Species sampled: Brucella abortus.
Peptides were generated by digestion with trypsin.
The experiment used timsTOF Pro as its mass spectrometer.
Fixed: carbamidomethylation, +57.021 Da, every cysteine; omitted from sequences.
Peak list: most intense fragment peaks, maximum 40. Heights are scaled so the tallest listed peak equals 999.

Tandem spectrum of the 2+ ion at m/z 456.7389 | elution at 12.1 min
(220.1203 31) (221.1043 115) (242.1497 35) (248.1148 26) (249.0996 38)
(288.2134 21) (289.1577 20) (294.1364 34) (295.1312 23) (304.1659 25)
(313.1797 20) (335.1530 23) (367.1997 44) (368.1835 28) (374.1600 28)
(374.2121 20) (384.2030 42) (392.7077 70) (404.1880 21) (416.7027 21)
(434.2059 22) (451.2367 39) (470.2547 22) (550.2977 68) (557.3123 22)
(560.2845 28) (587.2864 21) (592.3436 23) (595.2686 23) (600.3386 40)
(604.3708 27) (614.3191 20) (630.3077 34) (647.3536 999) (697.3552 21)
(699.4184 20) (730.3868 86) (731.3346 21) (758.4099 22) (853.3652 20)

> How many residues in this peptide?
Number of residues: 7.

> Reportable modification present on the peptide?
No modification to report.

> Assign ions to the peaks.
y2: 304.1659
y3: 451.2367
y4: 550.2977
y5: 647.3536
y6++: 392.7077
y3-NH3: 434.2059
y6-NH3++: 384.2030
b2-H2O: 248.1148
b2-NH3: 249.0996

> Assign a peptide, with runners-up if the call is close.
QHPVFER, 99%

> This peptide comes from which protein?
Glutathione S-transferase family protein (BruAb1_0852, Q57DR6), residues 192 to 198.

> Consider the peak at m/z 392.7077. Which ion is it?
m/z 392.7077 is assigned as y6++, that is, the last 6 residues (HPVFER), charge 2+.

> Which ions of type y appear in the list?
y2, y3, y4, y5 and y6.